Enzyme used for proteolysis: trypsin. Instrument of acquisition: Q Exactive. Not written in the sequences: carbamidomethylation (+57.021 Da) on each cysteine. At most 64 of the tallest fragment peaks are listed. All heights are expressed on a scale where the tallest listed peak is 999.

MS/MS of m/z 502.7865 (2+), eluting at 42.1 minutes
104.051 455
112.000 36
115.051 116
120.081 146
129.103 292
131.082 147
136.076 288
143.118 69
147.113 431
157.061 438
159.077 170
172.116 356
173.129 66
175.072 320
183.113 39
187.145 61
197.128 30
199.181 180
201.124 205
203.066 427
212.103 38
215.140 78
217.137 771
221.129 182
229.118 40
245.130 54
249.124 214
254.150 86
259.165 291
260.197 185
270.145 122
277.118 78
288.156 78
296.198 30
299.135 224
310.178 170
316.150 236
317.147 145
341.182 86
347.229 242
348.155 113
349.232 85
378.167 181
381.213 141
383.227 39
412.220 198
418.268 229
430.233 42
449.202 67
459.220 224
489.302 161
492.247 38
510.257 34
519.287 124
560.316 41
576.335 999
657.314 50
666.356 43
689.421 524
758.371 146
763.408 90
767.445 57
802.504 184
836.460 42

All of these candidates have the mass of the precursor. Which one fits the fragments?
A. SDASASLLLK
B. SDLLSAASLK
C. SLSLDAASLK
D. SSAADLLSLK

SDLLSAASLK, labeled B.

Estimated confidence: 99%
Assigned peaks:
- 147.113: y1
- 260.197: y2
- 347.229: y3
- 418.268: y4
- 489.302: y5
- 576.335: y6
- 689.421: y7
- 802.504: y8
- 203.066: b2
- 316.150: b3
- 129.103: y1-H2O
- 175.072: a2
- 288.156: a3
- 317.147: internal SAAS